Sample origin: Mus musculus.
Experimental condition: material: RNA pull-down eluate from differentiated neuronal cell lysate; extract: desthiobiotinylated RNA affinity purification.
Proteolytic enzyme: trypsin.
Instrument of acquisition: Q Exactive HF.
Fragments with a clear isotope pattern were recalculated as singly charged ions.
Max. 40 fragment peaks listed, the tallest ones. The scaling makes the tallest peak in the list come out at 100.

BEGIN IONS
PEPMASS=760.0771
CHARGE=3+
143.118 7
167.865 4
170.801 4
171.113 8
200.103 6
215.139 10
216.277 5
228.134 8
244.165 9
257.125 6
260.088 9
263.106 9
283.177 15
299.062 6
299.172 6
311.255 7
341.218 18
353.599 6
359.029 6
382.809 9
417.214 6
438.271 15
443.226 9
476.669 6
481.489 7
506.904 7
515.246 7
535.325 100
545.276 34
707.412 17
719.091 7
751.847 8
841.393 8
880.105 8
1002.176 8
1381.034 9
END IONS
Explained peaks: y3++ 171.113, int(AQ) 200.103, b2 228.134, y2 244.165, int(QQ) 257.125, int(VAQ) 299.172, y3 341.218, y4 438.271, b4 443.226, y5 535.325, y7 707.412
Sequences that fit:
1) INSQLVAQQVAQQYATPPPPK, probability 90%
Modifications: none
Formula: C102H164N28O31
Mass error: -1.0 ppm
Share of listed intensity explained: 49%
Bond coverage: 7 of 20
Measured neutral mass: 2277.209 Da
Order taken from the database: I1-N2, S3-Q4, L5-Y14, A15-T16, P20-K21